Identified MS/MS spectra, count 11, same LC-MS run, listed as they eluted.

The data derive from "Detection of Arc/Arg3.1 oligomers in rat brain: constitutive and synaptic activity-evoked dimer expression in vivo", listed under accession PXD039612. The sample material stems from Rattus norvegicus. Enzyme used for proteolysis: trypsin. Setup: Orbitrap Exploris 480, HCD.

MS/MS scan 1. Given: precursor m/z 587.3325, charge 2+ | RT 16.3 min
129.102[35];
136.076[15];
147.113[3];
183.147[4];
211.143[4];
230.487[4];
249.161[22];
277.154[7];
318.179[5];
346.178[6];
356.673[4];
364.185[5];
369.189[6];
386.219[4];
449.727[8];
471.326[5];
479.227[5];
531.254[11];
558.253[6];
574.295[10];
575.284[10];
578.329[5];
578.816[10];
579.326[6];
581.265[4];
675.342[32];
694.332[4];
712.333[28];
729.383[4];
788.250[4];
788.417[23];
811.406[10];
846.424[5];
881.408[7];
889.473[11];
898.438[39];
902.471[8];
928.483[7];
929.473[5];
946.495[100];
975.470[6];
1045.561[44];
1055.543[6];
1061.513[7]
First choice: KVGTITSTPNR, 0.99
Modifications: none; Error: -0.8 ppm; Protein match: Protein phosphatase 1H (Ppm1h, Q5M821)
Fragment ions:
ion	m/z
b2-NH3	211.143
y3-NH3	369.189
y3	386.219
y5	574.295
prec-H2O^2	578.329
prec-NH3^2	578.816
y6	675.342
y8	889.473
y9-H2O	928.483
y9-NH3	929.473
y9	946.495
y10	1045.561

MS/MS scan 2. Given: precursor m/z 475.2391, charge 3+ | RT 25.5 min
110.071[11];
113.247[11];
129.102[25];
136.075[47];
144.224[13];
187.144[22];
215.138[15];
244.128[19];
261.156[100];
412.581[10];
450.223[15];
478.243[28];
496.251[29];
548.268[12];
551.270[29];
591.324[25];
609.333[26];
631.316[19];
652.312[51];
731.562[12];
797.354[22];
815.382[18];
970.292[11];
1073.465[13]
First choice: HSLGTLYTTSTDK, 0.90
Modifications: none; Error: -2.5 ppm; Protein match: F-box/WD repeat-containing protein 9 (Fbxw9, A6IY33)
Fragment ions:
ion	m/z
immonium H	110.071
y1-H2O	129.102
immonium Y	136.075
int(TL-CO)	187.144
int(TL)	215.138
y2-H2O	244.128
y4	450.223
b5-H2O	478.243
b5	496.251
y5	551.270
b6-H2O	591.324
b6	609.333
y6	652.312
y7-H2O	797.354
y7	815.382

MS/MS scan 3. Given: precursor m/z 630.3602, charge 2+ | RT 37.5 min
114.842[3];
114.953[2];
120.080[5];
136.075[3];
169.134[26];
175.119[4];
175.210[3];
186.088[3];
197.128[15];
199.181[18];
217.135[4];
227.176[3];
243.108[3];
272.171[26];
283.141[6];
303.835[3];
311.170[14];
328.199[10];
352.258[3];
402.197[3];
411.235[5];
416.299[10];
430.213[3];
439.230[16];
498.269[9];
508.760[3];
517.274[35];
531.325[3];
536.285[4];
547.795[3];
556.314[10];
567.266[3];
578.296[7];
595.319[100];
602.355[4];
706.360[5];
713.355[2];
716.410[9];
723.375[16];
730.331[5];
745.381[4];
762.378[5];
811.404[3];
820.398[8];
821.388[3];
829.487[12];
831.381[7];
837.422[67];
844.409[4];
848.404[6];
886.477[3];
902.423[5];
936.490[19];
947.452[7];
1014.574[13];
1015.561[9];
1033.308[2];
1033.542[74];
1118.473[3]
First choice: LIPVNQPPEPR, 0.99
Modifications: none; Error: +2.0 ppm
Fragment ions:
ion	m/z
int(PV-CO)	169.134
y1	175.119
int(PV)	197.128
a2	199.181
b2	227.176
int(NQ)	243.108
y2	272.171
int(PVN)	311.170
int(PVNQ)	439.230
y4	498.269
y9-NH3^2	508.760
y9^2	517.274
int(PVNQP)	536.285
y5-NH3	578.296
y5	595.319
y6-NH3	706.360
y6	723.375
y7-NH3	820.398
y7	837.422
y8	936.490
y9	1033.542
Likely interfering peptide: FPGQLNADLRK, 2+, precursor 629.85. Ions: y3 416.299, y4 531.325, y6 716.410, y7 829.487, y9 1014.574

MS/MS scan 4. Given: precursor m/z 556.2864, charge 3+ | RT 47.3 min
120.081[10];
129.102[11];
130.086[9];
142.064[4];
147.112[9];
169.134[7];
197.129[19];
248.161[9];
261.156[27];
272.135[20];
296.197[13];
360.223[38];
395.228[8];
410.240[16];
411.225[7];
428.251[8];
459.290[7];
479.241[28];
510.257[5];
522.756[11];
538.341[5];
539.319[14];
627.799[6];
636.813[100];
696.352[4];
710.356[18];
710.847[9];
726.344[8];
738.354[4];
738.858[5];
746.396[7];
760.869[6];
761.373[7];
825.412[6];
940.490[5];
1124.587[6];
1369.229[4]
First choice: RRDDISVDSLDFTK, 0.99
Modifications: none; Error: +3.1 ppm; Protein match: Serine/threonine-protein phosphatase 2A 55 kDa regulatory subunit B gamma isoform (Ppp2r2c, P97888)
Fragment ions:
ion	m/z
immonium F	120.081
y1-H2O	129.102
y1-NH3	130.086
y1	147.112
y2	248.161
b4^2	272.135
y3	395.228
b8^2	479.241
y4	510.257
b9^2	522.756
b11-H2O^2	627.799
b11^2	636.813
b12^2	710.356
b6-NH3	726.344
b13^2	760.869
b13^2 M+1	761.373
y10	1124.587

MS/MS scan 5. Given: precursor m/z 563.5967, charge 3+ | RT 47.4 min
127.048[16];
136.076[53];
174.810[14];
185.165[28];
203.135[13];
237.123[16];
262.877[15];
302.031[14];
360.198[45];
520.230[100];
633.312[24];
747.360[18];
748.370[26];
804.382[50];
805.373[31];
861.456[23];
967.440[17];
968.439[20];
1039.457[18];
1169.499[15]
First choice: LVSGYDSYGNIC[+57.0215]GQR, 0.99
Modifications: carbamidomethylation on C12; Error: +3.5 ppm; Protein match: Choline transporter-like protein 1 (Slc44a1, Q8VII6)
Fragment ions:
ion	m/z
immonium Y	136.076
a2	185.165
y3	360.198
y4	520.230
y5	633.312
y6	747.360
y7	804.382
y8	967.440
y8 M+1	968.439
y10	1169.499

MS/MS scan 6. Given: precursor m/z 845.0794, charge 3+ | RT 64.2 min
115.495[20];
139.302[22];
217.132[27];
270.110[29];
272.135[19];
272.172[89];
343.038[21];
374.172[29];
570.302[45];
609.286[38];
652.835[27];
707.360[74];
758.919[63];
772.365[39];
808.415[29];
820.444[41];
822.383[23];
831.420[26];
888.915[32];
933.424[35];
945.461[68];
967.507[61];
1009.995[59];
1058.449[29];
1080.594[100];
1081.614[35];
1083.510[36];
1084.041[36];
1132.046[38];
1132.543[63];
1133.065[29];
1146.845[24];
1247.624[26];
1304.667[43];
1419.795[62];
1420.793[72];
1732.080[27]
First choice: VGNPFELDTQQGPQVDKEQFEK, 0.90
Modifications: none; Error: +1.2 ppm; Protein match: Aldehyde dehydrogenase X, mitochondrial (Aldh1b1, Q66HF8)
Fragment ions:
ion	m/z
int(PFE)	374.172
y11^2	652.835
y13-NH3^2	772.365
y6	808.415
y14^2	831.420
y15^2	888.915
y16^2	945.461
y17^2	1009.995
y18^2	1083.510
y19^2	1132.046
y9-H2O	1132.543
y10	1247.624
y11	1304.667

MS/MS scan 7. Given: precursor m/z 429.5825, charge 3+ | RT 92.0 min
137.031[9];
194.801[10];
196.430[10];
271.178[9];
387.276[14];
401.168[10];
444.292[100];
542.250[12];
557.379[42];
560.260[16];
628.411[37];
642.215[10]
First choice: TDITEVALGVLR, 0.90
Modifications: none; Error: +1.2 ppm; Protein match: NADPH:adrenodoxin oxidoreductase, mitochondrial (Fdxr, P56522)
Fragment ions:
ion	m/z
y2-NH3	271.178
y3	387.276
y4	444.292
b5-H2O	542.250
y5	557.379
b5	560.260
y6	628.411

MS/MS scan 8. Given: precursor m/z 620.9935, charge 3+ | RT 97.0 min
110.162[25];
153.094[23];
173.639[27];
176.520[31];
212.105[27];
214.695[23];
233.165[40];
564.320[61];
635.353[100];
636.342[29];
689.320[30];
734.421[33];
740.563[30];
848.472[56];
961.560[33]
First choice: LFQADNPNLNVAEFLR, 0.90
Modifications: none; Error: +3.0 ppm; Protein match: RCG56860, isoform CRA_a (Zcchc18, A6KNV0)
Fragment ions:
ion	m/z
int(NP)	212.105
a2	233.165
y4	564.320
y5	635.353
b6	689.320
y6	734.421
y7	848.472
y8	961.560

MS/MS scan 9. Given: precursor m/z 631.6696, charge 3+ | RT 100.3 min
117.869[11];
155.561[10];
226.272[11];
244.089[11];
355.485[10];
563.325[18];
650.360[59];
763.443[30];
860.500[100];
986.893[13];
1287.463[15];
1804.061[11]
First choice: ITM[+15.9949]PIAFNEPLSFLQR, 0.90
Modifications: oxidation on M3; Error: +0.2 ppm; Protein match: Oxysterol-binding protein (Osbpl2, A6KMB6)
Fragment ions:
ion	m/z
y4	563.325
y5	650.360
y6	763.443
y7	860.500

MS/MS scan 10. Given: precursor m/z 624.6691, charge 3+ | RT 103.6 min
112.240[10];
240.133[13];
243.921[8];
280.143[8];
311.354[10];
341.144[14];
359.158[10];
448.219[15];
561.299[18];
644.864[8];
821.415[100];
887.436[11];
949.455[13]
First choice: DGSVLVPAALQPYLGTDR, 0.90
Modifications: none; Error: +3.5 ppm; Protein match: Serine--tRNA ligase, mitochondrial (Sars2, D3ZM09)
Fragment ions:
ion	m/z
int(PAA)	240.133
b4-H2O	341.144
b4	359.158
y4	448.219
y5	561.299
y7	821.415
y8	949.455

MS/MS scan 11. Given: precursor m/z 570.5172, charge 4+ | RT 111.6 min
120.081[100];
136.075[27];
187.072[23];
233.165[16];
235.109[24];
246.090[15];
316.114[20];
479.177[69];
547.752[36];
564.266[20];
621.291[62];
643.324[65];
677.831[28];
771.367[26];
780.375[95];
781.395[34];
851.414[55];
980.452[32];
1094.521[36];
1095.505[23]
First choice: YAEDIFGELFNEAHSFSFR, 0.99
Modifications: none; Error: +2.9 ppm; Protein match: Actin-binding protein WASF1 (Wasf1, Q5BJU7)
Fragment ions:
ion	m/z
immonium F	120.081
immonium Y	136.075
int(GE)	187.072
b2	235.109
int(AED)	316.114
b4	479.177
y9^2	547.752
y10^2	621.291
y5	643.324
y11^2	677.831
y6	780.375
y7	851.414
y8	980.452
y9	1094.521